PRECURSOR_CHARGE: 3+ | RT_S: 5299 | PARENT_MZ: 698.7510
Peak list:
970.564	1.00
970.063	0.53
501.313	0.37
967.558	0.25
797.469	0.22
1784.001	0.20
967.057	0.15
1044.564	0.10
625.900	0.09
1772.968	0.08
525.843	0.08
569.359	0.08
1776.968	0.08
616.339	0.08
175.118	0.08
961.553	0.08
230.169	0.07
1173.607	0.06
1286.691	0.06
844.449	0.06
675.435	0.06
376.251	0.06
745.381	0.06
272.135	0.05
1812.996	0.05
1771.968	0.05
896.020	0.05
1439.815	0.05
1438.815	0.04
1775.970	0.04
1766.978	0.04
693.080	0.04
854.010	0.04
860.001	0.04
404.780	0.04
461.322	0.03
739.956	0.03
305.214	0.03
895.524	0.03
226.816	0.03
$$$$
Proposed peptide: [TMTpro]-AK[TMTpro]LESLVEDLVNR
Match probability: 0.99
PTMs: a TMTpro tag on the N-terminus and a TMTpro tag on K2 | Error: -1.4 ppm | Bond coverage: 11 of 12 | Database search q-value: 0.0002
Labelled peaks:
y1: 175.118
y2-NH3: 272.135
whole tag: 305.214
b1: 376.251
b2^2: 404.780
b3^2: 461.322
y4: 501.313
b4^2: 525.843
b5^2: 569.359
y5: 616.339
b6^2: 625.900
b7^2: 675.435
prec-NH3^3: 693.080
b8^2: 739.956
y6: 745.381
b9^2: 797.469
y7: 844.449
b10^2: 854.010
y12^2: 860.001
y9: 1044.564
y10: 1173.607
y11: 1286.691

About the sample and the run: Protease for the digest: trypsin. What were the spectra measured on? Orbitrap Fusion Lumos.